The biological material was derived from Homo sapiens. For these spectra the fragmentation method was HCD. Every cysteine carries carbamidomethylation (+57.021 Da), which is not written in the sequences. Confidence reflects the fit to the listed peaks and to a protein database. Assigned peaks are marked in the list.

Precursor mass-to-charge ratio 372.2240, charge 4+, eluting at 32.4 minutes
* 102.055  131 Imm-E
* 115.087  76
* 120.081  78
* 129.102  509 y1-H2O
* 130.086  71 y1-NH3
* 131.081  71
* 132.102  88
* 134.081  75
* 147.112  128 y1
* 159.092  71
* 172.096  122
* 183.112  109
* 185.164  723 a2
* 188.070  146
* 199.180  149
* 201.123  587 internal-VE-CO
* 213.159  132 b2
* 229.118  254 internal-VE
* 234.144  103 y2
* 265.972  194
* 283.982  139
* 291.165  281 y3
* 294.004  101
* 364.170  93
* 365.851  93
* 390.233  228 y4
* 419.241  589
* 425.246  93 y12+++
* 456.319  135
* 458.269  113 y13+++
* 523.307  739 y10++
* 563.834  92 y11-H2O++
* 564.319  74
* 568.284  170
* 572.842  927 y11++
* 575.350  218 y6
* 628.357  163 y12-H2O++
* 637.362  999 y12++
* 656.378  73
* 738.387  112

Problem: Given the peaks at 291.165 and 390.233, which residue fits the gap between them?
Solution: The spacing comes out at 99.068. That corresponds to valine (V), residue mass 99.068.

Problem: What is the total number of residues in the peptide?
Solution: A total of 14 residues.

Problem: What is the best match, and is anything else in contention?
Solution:
- LVEVSRNLGKVGSK: 99%